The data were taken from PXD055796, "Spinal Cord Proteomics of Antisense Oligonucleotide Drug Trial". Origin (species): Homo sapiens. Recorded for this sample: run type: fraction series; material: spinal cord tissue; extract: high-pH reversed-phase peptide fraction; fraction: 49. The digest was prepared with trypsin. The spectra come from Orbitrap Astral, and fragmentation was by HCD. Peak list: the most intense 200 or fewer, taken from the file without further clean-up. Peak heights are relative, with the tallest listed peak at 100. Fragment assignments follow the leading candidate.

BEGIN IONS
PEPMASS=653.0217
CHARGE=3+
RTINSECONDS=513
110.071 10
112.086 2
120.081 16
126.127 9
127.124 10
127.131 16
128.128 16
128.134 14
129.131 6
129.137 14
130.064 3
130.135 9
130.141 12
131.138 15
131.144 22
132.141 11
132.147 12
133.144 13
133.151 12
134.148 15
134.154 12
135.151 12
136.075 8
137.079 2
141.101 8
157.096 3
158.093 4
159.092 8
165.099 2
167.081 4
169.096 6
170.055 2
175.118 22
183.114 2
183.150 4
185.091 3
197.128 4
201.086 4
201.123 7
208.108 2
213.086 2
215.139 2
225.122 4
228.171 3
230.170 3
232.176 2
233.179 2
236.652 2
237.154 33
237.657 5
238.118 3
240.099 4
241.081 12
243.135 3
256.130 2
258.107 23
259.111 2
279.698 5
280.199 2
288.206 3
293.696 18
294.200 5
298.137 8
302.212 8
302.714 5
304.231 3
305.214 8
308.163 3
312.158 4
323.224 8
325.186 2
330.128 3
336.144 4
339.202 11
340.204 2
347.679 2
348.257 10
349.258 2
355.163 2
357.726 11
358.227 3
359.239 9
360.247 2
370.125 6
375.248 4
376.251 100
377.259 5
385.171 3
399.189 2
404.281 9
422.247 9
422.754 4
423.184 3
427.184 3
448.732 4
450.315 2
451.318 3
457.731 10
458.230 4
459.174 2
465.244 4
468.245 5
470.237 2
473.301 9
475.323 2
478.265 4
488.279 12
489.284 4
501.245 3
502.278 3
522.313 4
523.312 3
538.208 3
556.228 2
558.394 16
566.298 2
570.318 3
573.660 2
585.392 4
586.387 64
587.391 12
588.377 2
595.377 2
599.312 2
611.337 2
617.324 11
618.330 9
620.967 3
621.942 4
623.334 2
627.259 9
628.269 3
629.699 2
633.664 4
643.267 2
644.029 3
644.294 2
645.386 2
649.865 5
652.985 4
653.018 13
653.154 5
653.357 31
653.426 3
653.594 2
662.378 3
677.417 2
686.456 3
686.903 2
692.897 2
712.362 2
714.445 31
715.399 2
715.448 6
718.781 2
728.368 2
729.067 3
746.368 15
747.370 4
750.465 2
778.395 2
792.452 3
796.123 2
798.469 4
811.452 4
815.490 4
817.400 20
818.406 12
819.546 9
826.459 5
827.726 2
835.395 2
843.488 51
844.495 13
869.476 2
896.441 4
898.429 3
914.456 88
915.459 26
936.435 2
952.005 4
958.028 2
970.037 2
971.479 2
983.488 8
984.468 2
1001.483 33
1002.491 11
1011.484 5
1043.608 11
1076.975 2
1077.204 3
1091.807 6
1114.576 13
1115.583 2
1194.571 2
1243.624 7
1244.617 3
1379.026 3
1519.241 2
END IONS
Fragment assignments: 112.086 immonium R-17, 126.127 reporter, 127.124 reporter, 127.131 reporter, 128.128 reporter, 128.134 reporter, 129.131 reporter, 129.137 reporter, 130.135 reporter, 130.141 reporter, 131.138 reporter, 131.144 reporter, 132.141 reporter, 132.147 reporter, 133.144 reporter, 133.151 reporter, 134.148 reporter, 134.154 reporter, 135.151 reporter, 141.101 internal PA-28, 157.096 internal SP-28, 158.093 y1-17, 167.081 internal SP-18, 169.096 internal PA, 175.118 y1, 183.114 internal LS-18, 185.091 internal SP, 201.086 internal AE, 201.123 internal LS, 215.139 internal EL-28, 225.122 internal EL-18, 238.118 internal SPA-18, 240.099 internal QE-18, 243.135 internal EL, 256.130 internal SPA, 258.107 internal QE, 259.111 internal QE 13C, 288.206 y2, 298.137 internal PAE, 305.214 cleaved tag, 330.128 internal AEE, 339.202 internal PLQ, 340.204 internal PLQ 13C, 348.257 a1, 349.258 a1 13C, 359.239 y3, 376.251 b1, 385.171 internal SPAE, 427.184 internal PAEE, 448.732 y8-18^2, 457.731 y8^2, 458.230 y8^2 13C, 459.174 internal AEEE, 468.245 internal PLQE, 473.301 b2, 488.279 y4, 489.284 y4 13C, 501.245 y9^2, 558.394 a3, 586.387 b3, 587.391 b3 13C, 599.312 y5-18, 617.324 y5, 618.330 y5 13C, 627.259 internal PAEEEA, 653.018 prec^3, 714.445 b4, 715.448 b4 13C, 728.368 y6-18, 746.368 y6, 747.370 y6 13C, 815.490 a5, 817.400 y7, 818.406 y7 13C, 826.459 b5-17, 843.488 b5, 844.495 b5 13C, 896.441 y8-18, 914.456 y8, 915.459 y8 13C, 983.488 y9-18, 984.468 y9-17, 1001.483 y9, 1002.491 y9 13C, 1043.608 b7, 1114.576 y10, 1115.583 y10 13C, 1243.624 y11, 1244.617 y11 13C
ID: (+304.21)-APLQELSPAEEEALR
How sure: 99%
Modified residues: a TMTpro tag on the N-terminus | Calculated mass: 1956.0489 Da | Intensity explained: 69% | Backbone bonds with an ion: 14 of 14 | Source protein: 4-hydroxy-2-oxoglutarate aldolase, mitochondrial (HOGA1, Q86XE5) | Measured neutral mass: 1956.043 Da